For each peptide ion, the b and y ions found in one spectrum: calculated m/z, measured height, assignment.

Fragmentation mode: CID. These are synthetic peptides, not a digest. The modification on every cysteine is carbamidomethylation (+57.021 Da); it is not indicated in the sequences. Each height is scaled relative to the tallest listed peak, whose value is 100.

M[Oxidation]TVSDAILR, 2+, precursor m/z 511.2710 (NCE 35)
productMz: 674.3832 height: 100 ion: y6, productMz: 773.4516 height: 54 ion: y7, productMz: 249.0903 height: 49 ion: b2, productMz: 348.1588 height: 28 ion: b3, productMz: 288.2030 height: 27 ion: y2, productMz: 401.2871 height: 24 ion: y3,
productMz: 472.3242 height: 19 ion: y4, productMz: 587.3511 height: 16 ion: y5, productMz: 175.1190 height: 12 ion: y1, productMz: 734.3389 height: 7 ion: b7, productMz: 435.1908 height: 6 ion: b4, productMz: 621.2549 height: 6 ion: b6,
productMz: 847.4230 height: 6 ion: b8, productMz: 550.2177 height: 5 ion: b5, productMz: 874.4993 height: 5 ion: y8, productMz: 437.7533 height: 4 ion: y8++, productMz: 337.6952 height: 2 ion: y6++, productMz: 387.2294 height: 2 ion: y7++

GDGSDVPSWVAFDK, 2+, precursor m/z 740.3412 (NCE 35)
productMz: 949.4778 height: 100 ion: y8, productMz: 531.2045 height: 36 ion: b6, productMz: 480.2453 height: 11 ion: y4, productMz: 1048.5463 height: 11 ion: y9, productMz: 579.3137 height: 6 ion: y5, productMz: 1163.5731 height: 6 ion: y10,
productMz: 1000.4371 height: 5 ion: b10, productMz: 432.1361 height: 4 ion: b5, productMz: 409.2082 height: 3 ion: y3, productMz: 852.4250 height: 3 ion: y7, productMz: 1071.4741 height: 3 ion: b11, productMz: 1218.5426 height: 3 ion: b12,
productMz: 262.1397 height: 2 ion: y2, productMz: 765.3930 height: 2 ion: y6, productMz: 901.3687 height: 2 ion: b9, productMz: 1333.5696 height: 1 ion: b13

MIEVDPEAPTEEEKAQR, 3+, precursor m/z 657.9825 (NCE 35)
productMz: 864.4078 height: 100 ion: y15++, productMz: 692.8388 height: 55 ion: y12++, productMz: 750.3522 height: 35 ion: y13++, productMz: 799.8663 height: 32 ion: b14++, productMz: 588.2698 height: 9 ion: b5, productMz: 374.1744 height: 7 ion: b3,
productMz: 245.1318 height: 6 ion: b2, productMz: 920.9498 height: 5 ion: y16++, productMz: 473.2428 height: 4 ion: b4, productMz: 544.2725 height: 4 ion: y9++, productMz: 579.7911 height: 4 ion: y10++, productMz: 445.2223 height: 1 ion: y7++,
productMz: 1087.5378 height: 1 ion: y9

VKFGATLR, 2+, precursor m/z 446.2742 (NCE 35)
productMz: 664.3777 height: 100 ion: y6, productMz: 396.7400 height: 22 ion: y7++, productMz: 228.1707 height: 21 ion: b2, productMz: 517.3093 height: 20 ion: y5, productMz: 375.2391 height: 8 ion: b3, productMz: 175.1190 height: 6 ion: y1,
productMz: 389.2507 height: 5 ion: y3, productMz: 288.2030 height: 2 ion: y2, productMz: 332.6925 height: 2 ion: y6++, productMz: 432.2605 height: 2 ion: b4, productMz: 460.2878 height: 2 ion: y4, productMz: 503.2976 height: 1 ion: b5

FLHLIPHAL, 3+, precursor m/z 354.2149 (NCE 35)
productMz: 437.2507 height: 100 ion: y4, productMz: 457.2845 height: 41 ion: y8++, productMz: 312.6970 height: 29 ion: b5++, productMz: 465.2714 height: 28 ion: b8++, productMz: 429.7529 height: 21 ion: b7++, productMz: 511.3027 height: 21 ion: b4,
productMz: 400.7425 height: 14 ion: y7++, productMz: 398.2187 height: 10 ion: b3, productMz: 203.1390 height: 7 ion: y2, productMz: 219.1290 height: 7 ion: y4++, productMz: 132.1019 height: 3 ion: y1, productMz: 199.6130 height: 3 ion: b3++,
productMz: 550.3348 height: 3 ion: y5, productMz: 256.1550 height: 2 ion: b4++, productMz: 261.1598 height: 2 ion: b2, productMz: 275.6710 height: 2 ion: y5++, productMz: 624.3868 height: 2 ion: b5, productMz: 663.4188 height: 2 ion: y6

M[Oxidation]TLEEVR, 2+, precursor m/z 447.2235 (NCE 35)
productMz: 645.3566 height: 100 ion: y5, productMz: 532.2725 height: 99 ion: y4, productMz: 274.1874 height: 71 ion: y2, productMz: 249.0903 height: 60 ion: b2, productMz: 403.2299 height: 37 ion: y3, productMz: 362.1744 height: 35 ion: b3,
productMz: 620.2596 height: 28 ion: b5, productMz: 175.1190 height: 21 ion: y1, productMz: 491.2170 height: 13 ion: b4, productMz: 719.3280 height: 10 ion: b6, productMz: 746.4043 height: 10 ion: y6, productMz: 323.1819 height: 3 ion: y5++

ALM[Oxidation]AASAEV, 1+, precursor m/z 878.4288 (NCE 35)
productMz: 761.3498 height: 100 ion: b8, productMz: 632.3073 height: 19 ion: b7, productMz: 474.2381 height: 7 ion: b5, productMz: 561.2701 height: 7 ion: b6, productMz: 547.2722 height: 2 ion: y6, productMz: 694.3076 height: 2 ion: y7

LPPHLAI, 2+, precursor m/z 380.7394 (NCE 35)
productMz: 550.3348 height: 100 ion: y5, productMz: 315.1921 height: 89 ion: b6++, productMz: 211.1441 height: 37 ion: b2, productMz: 316.2231 height: 34 ion: y3, productMz: 279.6736 height: 28 ion: b5++, productMz: 629.3770 height: 23 ion: b6,
productMz: 324.1974 height: 22 ion: y6++, productMz: 558.3398 height: 18 ion: b5, productMz: 445.2558 height: 17 ion: b4, productMz: 132.1019 height: 11 ion: y1, productMz: 203.1390 height: 10 ion: y2, productMz: 647.3875 height: 3 ion: y6,
productMz: 223.1315 height: 2 ion: b4++, productMz: 308.1969 height: 2 ion: b3, productMz: 453.2820 height: 1 ion: y4

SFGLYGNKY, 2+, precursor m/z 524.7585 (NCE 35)
productMz: 644.3038 height: 100 ion: y5, productMz: 814.4094 height: 99 ion: y7, productMz: 481.2405 height: 62 ion: y4, productMz: 867.4359 height: 42 ion: b8, productMz: 292.1292 height: 38 ion: b3, productMz: 405.2133 height: 34 ion: b4,
productMz: 235.1077 height: 31 ion: b2, productMz: 182.0812 height: 25 ion: y1, productMz: 568.2766 height: 22 ion: b5, productMz: 434.2216 height: 9 ion: b8++, productMz: 757.3879 height: 9 ion: y6, productMz: 310.1761 height: 7 ion: y2,
productMz: 407.7083 height: 4 ion: y7++, productMz: 424.2191 height: 4 ion: y3, productMz: 739.3409 height: 3 ion: b7, productMz: 625.2980 height: 2 ion: b6